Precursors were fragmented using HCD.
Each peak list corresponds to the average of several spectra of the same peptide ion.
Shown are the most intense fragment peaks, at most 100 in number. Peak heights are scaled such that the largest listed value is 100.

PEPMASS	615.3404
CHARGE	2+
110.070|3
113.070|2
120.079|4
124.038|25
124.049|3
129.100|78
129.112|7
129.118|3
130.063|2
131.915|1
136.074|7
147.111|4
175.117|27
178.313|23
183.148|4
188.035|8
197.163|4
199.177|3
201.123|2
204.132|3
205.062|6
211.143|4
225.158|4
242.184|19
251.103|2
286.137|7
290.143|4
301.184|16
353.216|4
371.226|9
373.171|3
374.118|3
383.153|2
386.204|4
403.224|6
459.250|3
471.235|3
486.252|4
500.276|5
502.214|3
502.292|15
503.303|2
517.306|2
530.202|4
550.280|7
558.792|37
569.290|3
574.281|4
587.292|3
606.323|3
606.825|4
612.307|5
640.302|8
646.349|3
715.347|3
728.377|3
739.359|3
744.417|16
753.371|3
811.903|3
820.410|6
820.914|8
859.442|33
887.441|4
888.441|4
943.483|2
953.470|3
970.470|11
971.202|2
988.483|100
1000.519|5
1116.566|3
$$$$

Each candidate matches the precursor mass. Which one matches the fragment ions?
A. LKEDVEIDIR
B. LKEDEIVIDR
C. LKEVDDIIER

Answer: B (LKEDEIVIDR).

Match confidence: 99%
Ion assignments:
175.117 y1
290.143 y2
403.224 y3
502.292 y4
744.417 y6
859.442 y7
988.483 y8
1116.566 y9
558.792 y9++
242.184 b2
371.226 b3
486.252 b4
728.377 b6
386.204 y3-NH3
970.470 y8-H2O
550.280 y9-NH3++
225.158 b2-NH3
353.216 b3-H2O
606.323 precursor-H2O++
606.825 precursor-NH3++
373.171 int KED
374.118 int EDE
502.214 int KEDE
129.112 imm(R)
503.303 y4 isotope